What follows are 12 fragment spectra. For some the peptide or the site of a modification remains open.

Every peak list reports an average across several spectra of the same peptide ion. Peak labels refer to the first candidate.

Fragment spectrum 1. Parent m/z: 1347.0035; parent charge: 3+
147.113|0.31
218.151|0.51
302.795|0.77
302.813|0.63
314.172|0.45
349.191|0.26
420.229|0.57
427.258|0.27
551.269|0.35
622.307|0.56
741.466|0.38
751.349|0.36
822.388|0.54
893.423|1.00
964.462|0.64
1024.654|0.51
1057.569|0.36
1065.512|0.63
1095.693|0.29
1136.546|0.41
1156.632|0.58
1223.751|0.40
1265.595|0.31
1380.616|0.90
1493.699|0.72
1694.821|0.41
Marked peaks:
ion	m/z
y1	147.113
y2	218.151
y3	349.191
y4	420.229
y5	551.269
y6	622.307
y7	751.349
y8	822.388
y9	893.423
y10	964.462
y11	1065.512
y12	1136.546
y13	1265.595
y14	1380.616
y15	1493.699
b3	314.172
b4	427.258
Candidate peptides:
1. LEALLN[Deamidated]FQQVTLDLTGLDMASASLLDEATAAAEAMAMAK | 0.90
Modified residues: deamidation on N6
Cleavages seen: 17 of 38
Protein's organism: Escherichia coli

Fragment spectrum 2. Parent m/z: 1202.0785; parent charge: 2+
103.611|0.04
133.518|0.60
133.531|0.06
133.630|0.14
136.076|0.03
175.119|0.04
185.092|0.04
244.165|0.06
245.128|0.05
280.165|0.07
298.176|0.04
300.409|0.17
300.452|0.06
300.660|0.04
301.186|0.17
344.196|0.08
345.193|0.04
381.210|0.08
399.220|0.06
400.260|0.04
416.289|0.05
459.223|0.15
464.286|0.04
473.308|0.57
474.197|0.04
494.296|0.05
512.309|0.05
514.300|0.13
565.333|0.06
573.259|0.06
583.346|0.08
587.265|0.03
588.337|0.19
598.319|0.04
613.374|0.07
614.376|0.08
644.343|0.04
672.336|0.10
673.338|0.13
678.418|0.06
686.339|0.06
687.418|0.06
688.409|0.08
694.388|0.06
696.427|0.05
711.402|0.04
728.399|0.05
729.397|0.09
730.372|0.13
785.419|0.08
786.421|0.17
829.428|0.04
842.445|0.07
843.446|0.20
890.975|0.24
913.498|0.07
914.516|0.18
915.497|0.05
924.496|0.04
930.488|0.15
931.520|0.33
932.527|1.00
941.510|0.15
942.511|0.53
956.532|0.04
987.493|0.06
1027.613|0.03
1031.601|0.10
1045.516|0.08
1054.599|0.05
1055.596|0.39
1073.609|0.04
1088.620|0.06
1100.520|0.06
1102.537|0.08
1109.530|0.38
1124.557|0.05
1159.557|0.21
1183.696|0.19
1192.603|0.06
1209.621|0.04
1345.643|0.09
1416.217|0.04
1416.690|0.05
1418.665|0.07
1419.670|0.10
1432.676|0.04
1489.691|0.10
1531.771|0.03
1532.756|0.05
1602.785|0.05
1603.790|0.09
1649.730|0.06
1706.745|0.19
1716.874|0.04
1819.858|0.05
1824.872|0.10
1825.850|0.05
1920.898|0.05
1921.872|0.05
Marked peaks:
ion	m/z
y2	244.165
y3	301.186
y4	400.260
y6	644.343
y19	1921.872
b6	583.346
b7	696.427
b9	913.498
b5-H2O	464.286
b6-H2O	565.333
b7-H2O	678.418
Candidate peptides:
1. LAPSLTLGC[Carbamidomethyl]GSWGGN[Deamidated]SISEN[Deamidated]VGPK | 0.90
Modified residues: carbamidomethylation on C9, deamidation on N15 and deamidation on N20
Cleavages seen: 8 of 23
Protein's organism: Escherichia coli

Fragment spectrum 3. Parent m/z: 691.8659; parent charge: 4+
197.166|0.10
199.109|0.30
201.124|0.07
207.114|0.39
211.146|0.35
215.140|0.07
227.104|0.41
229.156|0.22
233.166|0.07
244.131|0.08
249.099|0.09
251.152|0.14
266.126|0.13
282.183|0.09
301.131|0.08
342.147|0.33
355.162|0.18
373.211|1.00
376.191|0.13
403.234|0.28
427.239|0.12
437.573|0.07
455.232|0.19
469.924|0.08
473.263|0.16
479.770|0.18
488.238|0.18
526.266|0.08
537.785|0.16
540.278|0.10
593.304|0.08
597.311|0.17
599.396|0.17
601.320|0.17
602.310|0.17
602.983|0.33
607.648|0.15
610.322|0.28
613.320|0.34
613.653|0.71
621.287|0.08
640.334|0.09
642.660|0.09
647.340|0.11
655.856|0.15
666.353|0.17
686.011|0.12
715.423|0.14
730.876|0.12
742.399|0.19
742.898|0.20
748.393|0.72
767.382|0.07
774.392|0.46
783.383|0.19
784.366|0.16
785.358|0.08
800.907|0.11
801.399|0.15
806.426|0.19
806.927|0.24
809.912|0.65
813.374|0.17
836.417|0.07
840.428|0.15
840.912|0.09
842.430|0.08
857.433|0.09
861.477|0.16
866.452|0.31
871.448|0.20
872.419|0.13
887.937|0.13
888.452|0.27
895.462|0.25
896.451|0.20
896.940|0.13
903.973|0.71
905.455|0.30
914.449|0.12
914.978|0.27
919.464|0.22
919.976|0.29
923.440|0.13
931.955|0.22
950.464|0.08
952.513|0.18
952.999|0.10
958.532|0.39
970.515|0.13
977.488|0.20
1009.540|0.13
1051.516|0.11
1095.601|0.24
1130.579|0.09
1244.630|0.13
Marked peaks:
ion	m/z
y3	373.211
y4	488.238
y5	601.320
y6	748.393
y7	861.477
y8	958.532
y8++	479.770
y10	1130.579
y11	1244.630
b11++	655.856
b11+++	437.573
b12+++	469.924
b16++	903.973
b16+++	602.983
b6-NH3	640.334
b11-NH3++	647.340
b16-NH3++	895.462
internal-FLD	376.191
Candidate peptides:
1. KITEQGVHFRNPINGDPIFLDPEK | 0.90
Modified residues: none
Cleavages seen: 10 of 23
Protein's organism: Escherichia coli

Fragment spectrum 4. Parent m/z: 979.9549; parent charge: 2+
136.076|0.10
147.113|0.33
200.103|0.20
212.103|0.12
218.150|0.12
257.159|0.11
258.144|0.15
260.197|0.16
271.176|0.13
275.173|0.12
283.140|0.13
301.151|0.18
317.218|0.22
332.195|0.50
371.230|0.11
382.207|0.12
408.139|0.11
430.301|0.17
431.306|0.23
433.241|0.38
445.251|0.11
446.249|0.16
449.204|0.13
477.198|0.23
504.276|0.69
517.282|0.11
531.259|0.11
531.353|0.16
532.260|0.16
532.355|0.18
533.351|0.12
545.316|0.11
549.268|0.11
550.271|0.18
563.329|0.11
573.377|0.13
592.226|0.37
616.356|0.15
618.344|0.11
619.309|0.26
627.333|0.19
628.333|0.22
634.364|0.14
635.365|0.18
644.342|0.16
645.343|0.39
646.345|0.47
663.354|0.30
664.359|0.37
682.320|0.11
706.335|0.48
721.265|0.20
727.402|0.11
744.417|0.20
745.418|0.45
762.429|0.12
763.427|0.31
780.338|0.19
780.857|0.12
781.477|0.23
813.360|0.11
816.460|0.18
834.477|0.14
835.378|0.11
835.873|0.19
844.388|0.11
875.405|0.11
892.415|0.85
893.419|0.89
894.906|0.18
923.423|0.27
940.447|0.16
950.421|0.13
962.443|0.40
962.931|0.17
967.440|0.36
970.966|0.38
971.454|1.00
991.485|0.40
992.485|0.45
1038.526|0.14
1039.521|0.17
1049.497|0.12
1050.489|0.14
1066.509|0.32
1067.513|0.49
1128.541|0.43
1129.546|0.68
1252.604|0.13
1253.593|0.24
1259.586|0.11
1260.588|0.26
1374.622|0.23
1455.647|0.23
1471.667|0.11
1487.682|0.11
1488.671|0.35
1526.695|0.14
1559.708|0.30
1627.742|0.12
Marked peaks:
ion	m/z
y1	147.113
y2	275.173
y3	332.195
y4	433.241
y5	504.276
y6	619.309
y7	706.335
y8	892.415
y9	991.485
y10	1128.541
y11	1259.586
y12	1374.622
y13	1488.671
y14	1559.708
y14++	780.338
y15++	844.388
y16++	894.906
y17++	923.423
b10	1067.513
b11	1253.593
b13	1455.647
b14	1526.695
b15	1627.742
y2-H2O	257.159
y2-NH3	258.144
y8-NH3	875.405
y13-NH3	1471.667
y15-H2O++	835.378
y15-NH3++	835.873
b4-H2O	382.207
b7-H2O	682.320
b8-H2O	813.360
b9-H2O	950.421
b10-H2O	1049.497
b10-NH3	1050.489
parent-H2O++	970.966
parent-NH3++	971.454
internal-QA	200.103
internal-TQA-H2O	283.140
internal-TQA	301.151
y8 iso1	893.419
y9 iso1	992.485
Candidate peptides:
1. LGTQANN[Deamidated]MHVWSDATGQK | 0.95
Modified residues: deamidation on N7
Cleavages seen: 17 of 17
Protein's organism: Escherichia coli

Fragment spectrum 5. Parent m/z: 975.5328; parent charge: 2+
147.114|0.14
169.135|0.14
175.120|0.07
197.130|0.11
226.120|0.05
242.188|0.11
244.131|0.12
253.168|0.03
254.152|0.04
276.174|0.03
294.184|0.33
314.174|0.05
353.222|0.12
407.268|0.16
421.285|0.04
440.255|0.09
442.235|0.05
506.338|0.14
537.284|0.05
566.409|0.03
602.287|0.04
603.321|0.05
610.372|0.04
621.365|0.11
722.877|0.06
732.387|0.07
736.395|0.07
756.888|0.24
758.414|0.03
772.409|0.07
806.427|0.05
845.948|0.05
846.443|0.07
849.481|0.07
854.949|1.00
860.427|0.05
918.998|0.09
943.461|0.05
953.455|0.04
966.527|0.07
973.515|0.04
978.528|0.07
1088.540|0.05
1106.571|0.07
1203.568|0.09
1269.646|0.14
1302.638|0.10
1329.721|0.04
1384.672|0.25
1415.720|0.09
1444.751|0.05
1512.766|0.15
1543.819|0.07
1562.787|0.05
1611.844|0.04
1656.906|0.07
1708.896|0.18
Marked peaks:
ion	m/z
y1	147.114
y2	294.184
y3	407.268
y4	506.338
y5	621.365
y6	736.395
y7	849.481
y8	978.528
y9	1106.571
y10	1269.646
y11	1384.672
y12	1512.766
y12++	756.888
y13	1611.844
y13++	806.427
y14	1708.896
y14++	854.949
y15++	918.998
b2	242.188
b5	566.409
b11	1329.721
b12	1444.751
b12++	722.877
b13	1543.819
b13++	772.409
b14	1656.906
y2-H2O	276.174
y14-H2O++	845.948
y14-NH3++	846.443
b4-NH3	421.285
parent-H2O++	966.527
internal-PV-CO	169.135
internal-PV	197.130
internal-KD	244.131
internal-PVKD	440.255
internal-PVKDY	603.321
Candidate peptides:
1. LKPVKDYQEIDDVLFK | 0.99
Modified residues: none
Cleavages seen: 15 of 15
Protein's organism: Escherichia coli

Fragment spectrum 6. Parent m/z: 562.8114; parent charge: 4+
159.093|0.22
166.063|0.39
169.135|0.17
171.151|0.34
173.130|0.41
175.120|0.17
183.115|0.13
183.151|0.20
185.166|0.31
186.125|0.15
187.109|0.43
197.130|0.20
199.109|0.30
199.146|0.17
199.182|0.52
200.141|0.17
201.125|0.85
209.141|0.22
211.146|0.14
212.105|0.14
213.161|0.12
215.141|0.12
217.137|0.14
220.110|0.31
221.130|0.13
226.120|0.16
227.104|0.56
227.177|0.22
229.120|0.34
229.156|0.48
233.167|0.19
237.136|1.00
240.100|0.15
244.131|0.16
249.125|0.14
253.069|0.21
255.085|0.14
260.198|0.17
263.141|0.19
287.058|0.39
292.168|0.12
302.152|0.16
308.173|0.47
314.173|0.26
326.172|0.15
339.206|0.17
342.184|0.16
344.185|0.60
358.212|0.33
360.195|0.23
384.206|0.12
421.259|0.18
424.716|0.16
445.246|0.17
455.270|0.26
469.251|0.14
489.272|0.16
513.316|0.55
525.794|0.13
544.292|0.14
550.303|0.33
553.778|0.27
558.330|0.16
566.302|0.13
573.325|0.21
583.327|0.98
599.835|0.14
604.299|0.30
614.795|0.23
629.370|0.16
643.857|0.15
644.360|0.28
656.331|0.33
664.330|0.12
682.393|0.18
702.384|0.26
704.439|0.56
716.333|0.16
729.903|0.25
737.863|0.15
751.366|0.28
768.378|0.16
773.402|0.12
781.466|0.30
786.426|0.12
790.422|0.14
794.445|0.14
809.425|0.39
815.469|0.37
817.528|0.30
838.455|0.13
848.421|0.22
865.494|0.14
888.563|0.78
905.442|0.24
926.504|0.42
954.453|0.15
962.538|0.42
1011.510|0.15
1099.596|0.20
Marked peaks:
ion	m/z
y2	260.198
y6	702.384
y7	815.469
y8	962.538
y9	1099.596
y9++	550.303
y10++	599.835
y12++	729.903
y13++	794.445
b6+++	221.130
b7	790.422
b8++	469.251
b9++	525.794
b11++	643.857
b14++	838.455
b6-NH3	644.360
b7-NH3	773.402
Candidate peptides:
1. KRFTGAEFIVHFLEQQGIK | 0.99
Modified residues: none
Cleavages seen: 10 of 18
Protein's organism: Escherichia coli

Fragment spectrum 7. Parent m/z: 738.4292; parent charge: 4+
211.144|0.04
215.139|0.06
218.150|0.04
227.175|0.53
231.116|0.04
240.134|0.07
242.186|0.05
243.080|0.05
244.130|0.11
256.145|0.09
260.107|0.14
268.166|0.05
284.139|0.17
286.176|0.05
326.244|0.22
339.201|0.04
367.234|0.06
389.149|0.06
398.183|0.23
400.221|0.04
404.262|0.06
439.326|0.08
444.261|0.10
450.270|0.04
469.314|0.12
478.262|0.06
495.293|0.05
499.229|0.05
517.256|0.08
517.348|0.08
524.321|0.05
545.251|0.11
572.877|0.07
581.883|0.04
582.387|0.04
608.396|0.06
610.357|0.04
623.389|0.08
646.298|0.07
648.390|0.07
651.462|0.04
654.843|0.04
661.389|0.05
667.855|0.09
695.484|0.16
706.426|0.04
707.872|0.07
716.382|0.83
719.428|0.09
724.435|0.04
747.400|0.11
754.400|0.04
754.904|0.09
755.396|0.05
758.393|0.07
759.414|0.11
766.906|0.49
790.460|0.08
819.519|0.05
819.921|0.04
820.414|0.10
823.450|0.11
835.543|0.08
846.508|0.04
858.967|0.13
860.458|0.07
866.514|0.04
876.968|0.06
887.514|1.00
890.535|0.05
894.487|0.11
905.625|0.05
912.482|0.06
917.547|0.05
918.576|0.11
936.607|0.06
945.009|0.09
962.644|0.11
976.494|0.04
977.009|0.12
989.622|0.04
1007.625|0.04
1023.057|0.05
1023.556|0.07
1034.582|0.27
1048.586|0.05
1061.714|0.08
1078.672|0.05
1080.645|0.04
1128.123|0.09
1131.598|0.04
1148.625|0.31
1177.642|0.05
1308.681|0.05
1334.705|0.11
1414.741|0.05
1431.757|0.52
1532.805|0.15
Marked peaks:
ion	m/z
y3	404.262
y4	517.348
y5	648.390
y6	719.428
y7	790.460
y8	887.514
y8++	444.261
y9	1034.582
y10	1148.625
y11	1334.705
y11++	667.855
y12	1431.757
y12++	716.382
y13	1532.805
y13++	766.906
y14++	823.450
y15++	858.967
y16++	894.487
y17++	945.009
y19++	1023.057
y21++	1128.123
b2	227.175
b3	326.244
b4	439.326
y10-NH3	1131.598
y12-NH3	1414.741
y12-NH3++	707.872
y13-NH3++	758.393
internal-PI	211.144
internal-IT	215.139
internal-PAA	240.134
internal-IK	242.186
internal-TAA	244.130
internal-PW-CO	256.145
internal-PIG	268.166
internal-PW	284.139
internal-AIT	286.176
internal-PIGV	367.234
internal-PWN	398.183
internal-TPWN	499.229
internal-PWNF	545.251
y19++ iso1	1023.556
Candidate peptides:
1. LIVIKQ[Deamidated]PIGVTAAITPWNFPAAMITRK | 0.99
Modified residues: deamidation on Q6
Cleavages seen: 20 of 26
Protein's organism: Escherichia coli

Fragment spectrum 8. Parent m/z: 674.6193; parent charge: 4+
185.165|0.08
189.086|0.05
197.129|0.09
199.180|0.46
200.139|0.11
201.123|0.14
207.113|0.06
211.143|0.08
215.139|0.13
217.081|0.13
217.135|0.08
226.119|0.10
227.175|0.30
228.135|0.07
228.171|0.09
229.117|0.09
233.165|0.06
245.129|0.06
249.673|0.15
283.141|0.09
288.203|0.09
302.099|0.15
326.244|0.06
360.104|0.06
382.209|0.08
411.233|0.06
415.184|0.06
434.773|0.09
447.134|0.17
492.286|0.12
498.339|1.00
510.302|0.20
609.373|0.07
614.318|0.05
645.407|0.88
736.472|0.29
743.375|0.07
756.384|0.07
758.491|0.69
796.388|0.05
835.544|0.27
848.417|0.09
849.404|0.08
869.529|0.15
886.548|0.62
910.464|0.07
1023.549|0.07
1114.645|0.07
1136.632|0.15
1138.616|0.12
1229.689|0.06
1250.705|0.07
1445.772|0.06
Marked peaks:
ion	m/z
y2	288.203
y4	498.339
y4++	249.673
y5	645.407
y6	758.491
y7	886.548
y10	1229.689
y12	1445.772
b2	227.175
b3	326.244
b12	1250.705
y7-NH3	869.529
a2	199.180
internal-SE-CO	189.086
internal-LS	201.123
internal-PL	211.143
internal-SE	217.081
internal-FP-CO	217.135
internal-VK	228.171
internal-DI	229.117
internal-FP	245.129
internal-N[Deamidated]GE	302.099
internal-EDD	360.104
internal-N[Deamidated]GEL	415.184
internal-SEDD	447.134
Candidate peptides:
1. LIVKPN[Deamidated]AVN[Deamidated]GELSEDDIQLFPLLR | 0.90
Modified residues: deamidation on N6 and deamidation on N9
Cleavages seen: 9 of 23
Protein's organism: Escherichia coli

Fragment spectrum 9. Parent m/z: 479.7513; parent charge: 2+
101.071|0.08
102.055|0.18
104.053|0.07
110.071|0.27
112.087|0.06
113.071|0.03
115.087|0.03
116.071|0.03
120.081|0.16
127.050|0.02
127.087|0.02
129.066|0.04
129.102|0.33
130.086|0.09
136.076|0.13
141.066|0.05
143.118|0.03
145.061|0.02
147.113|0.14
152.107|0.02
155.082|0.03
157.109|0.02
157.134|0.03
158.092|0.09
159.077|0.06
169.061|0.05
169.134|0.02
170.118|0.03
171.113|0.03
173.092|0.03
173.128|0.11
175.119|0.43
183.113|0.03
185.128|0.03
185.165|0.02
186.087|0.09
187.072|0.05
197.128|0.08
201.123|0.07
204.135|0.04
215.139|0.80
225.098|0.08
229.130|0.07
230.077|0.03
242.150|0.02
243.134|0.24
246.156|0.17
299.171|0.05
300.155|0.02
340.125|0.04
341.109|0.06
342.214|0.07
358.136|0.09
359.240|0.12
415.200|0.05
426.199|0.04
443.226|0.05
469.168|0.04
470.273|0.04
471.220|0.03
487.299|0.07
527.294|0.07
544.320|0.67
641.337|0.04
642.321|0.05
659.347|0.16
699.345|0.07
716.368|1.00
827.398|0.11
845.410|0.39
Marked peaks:
ion	m/z
y1	175.119
y2	246.156
y3	359.240
y4	487.299
y5	544.320
y6	659.347
y7	716.368
y8	845.410
b2	243.134
b3	300.155
y1-H2O	157.109
y1-NH3	158.092
y2-NH3	229.130
y3-NH3	342.214
y4-NH3	470.273
y5-NH3	527.294
y6-NH3	642.321
y7-NH3	699.345
y8-H2O	827.398
a2	215.139
internal-LA-CO	157.134
internal-EG-CO	159.077
internal-EG-H2O	169.061
internal-LA	185.128
internal-GQ	186.087
internal-EG	187.072
internal-GN[Deamidated]G	230.077
internal-QL	242.150
internal-GQL	299.171
internal-GN[Deamidated]GQ	358.136
immonium Q	101.071
immonium E	102.055
immonium R-NH3	112.087
Candidate peptides:
1. LEGN[Deamidated]GQLAR | 0.99
Modified residues: deamidation on N4
Cleavages seen: 8 of 8
Protein's organism: Escherichia coli

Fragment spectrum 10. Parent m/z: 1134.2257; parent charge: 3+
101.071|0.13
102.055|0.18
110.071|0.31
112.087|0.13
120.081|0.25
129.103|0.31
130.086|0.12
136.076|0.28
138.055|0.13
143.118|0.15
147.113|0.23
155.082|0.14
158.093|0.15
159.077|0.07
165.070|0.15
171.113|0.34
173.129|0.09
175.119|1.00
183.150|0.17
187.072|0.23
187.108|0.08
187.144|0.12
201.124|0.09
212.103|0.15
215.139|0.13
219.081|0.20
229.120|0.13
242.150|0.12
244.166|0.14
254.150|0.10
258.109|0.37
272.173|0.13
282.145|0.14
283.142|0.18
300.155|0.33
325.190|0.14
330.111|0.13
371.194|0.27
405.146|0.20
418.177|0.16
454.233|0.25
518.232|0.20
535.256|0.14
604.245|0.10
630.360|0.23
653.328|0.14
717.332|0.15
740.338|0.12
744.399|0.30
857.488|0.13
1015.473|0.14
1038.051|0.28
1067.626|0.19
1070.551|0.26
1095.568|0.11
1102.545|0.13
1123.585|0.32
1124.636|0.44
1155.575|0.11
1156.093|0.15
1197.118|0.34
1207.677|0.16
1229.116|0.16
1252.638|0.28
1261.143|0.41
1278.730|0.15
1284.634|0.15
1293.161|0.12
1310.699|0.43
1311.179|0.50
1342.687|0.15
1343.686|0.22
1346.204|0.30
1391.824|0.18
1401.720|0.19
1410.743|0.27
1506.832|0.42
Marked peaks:
ion	m/z
y1	175.119
y6	630.360
y7	744.399
y8	857.488
y10	1067.626
y11	1124.636
y13	1342.687
y22++	1155.575
y23++	1229.116
y24++	1293.161
b2	171.113
b3	300.155
b4	371.194
b5	518.232
b7	717.332
y1-NH3	158.093
y12-CH4SO	1207.677
y13-CH4SO	1278.730
y15-CH4SO	1506.832
y22-CH4SO++	1123.585
y23-CH4SO++	1197.118
y24-CH4SO++	1261.143
y24-NH3++	1284.634
b3-H2O	282.145
b5-CH4SO	454.233
b7-CH4SO	653.328
a2	143.118
internal-GEA	258.109
internal-NPA	283.142
internal-GEAM[Oxidation]	405.146
internal-AM[Oxidation]QA	418.177
immonium Q	101.071
immonium E	102.055
immonium R-NH3	112.087
immonium F	120.081
y22++ iso1	1156.093
y13 iso1	1343.686
Candidate peptides:
1. LGEAM[Oxidation]QAVQFGNPAERN[Deamidated]DIAM[Oxidation]GPLINAAALER | 0.55
2. LGEAM[Oxidation]QAVQFGN[Deamidated]PAERNDIAM[Oxidation]GPLINAAALER | 0.30
Positional isomers that this scan does not fully resolve.
Protein's organism: Escherichia coli

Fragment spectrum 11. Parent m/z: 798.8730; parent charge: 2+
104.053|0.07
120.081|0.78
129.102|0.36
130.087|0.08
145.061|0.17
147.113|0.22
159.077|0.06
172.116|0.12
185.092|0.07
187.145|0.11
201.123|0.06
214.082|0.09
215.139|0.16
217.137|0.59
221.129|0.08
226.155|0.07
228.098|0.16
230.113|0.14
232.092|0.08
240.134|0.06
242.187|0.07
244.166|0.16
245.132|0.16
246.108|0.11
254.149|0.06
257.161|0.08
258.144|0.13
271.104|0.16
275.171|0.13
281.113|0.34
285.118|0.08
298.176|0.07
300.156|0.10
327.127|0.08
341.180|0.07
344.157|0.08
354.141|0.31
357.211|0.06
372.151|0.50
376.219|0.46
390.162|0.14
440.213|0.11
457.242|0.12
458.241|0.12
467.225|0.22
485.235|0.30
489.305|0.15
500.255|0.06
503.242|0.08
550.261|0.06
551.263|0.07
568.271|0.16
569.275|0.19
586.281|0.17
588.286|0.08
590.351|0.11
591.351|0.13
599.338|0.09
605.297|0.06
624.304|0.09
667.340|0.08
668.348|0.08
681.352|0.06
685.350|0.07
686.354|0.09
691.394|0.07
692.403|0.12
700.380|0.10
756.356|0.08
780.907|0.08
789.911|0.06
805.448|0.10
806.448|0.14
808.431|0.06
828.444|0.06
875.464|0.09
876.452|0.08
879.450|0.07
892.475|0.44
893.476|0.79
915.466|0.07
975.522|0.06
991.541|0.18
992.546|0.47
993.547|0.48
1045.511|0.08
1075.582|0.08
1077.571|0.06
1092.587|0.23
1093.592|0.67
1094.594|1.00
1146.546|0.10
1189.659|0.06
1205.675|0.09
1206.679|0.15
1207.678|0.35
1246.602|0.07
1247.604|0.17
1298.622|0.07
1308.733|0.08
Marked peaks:
ion	m/z
y2	281.113
b2	242.187
b3	357.211
b5	599.338
b6	700.380
b7	828.444
b8	915.466
b8++	458.241
b12-H2O	1298.622
immonium F	120.081
Candidate peptides:
1. LKDLETQSQDGTFD | 0.90
Modified residues: none
Cleavages seen: 7 of 13
Protein's organism: Escherichia coli

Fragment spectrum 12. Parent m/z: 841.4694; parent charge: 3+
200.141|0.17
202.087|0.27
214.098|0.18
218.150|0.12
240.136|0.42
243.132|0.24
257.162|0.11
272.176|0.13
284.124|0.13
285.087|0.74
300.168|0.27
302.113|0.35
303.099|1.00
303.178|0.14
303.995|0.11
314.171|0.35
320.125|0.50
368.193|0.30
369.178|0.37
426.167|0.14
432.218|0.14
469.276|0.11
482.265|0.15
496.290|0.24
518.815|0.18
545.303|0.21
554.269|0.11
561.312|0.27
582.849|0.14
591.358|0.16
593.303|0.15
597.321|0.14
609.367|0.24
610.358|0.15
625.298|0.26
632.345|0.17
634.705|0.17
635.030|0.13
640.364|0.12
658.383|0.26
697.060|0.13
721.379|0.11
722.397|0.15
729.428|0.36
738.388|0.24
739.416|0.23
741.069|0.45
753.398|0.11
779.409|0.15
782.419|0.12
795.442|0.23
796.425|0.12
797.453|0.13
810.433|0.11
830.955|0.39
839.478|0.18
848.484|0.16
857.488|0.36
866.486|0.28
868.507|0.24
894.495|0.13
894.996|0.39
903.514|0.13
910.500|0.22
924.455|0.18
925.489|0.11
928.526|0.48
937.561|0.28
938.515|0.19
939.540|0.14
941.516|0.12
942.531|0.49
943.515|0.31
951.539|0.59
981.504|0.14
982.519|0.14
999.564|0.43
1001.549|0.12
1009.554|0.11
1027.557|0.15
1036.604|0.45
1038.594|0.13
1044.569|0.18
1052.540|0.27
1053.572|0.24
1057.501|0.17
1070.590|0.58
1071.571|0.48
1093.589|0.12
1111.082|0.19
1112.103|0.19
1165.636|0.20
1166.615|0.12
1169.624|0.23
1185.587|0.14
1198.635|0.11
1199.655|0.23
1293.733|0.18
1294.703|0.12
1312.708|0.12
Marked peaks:
ion	m/z
y2	303.178
y3	432.218
y4	545.303
y5	658.383
y6	729.428
y7	857.488
y8	928.526
y9	999.564
y10	1070.590
y11	1169.624
b2	243.132
b3	314.171
b7	739.416
y5-H2O	640.364
y7-H2O	839.478
y8-H2O	910.500
y9-NH3	982.519
y10-NH3	1053.572
b7-NH3	722.397
b15-H2O++	753.398
b23-H2O++	1165.636
Candidate peptides:
1. LEAIAQIKEAQSAVAAAQALLEQR | 0.99
Modified residues: none
Cleavages seen: 13 of 23
Protein's organism: Escherichia coli

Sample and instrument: The sample derives from Escherichia coli. Fragmentation method: HCD.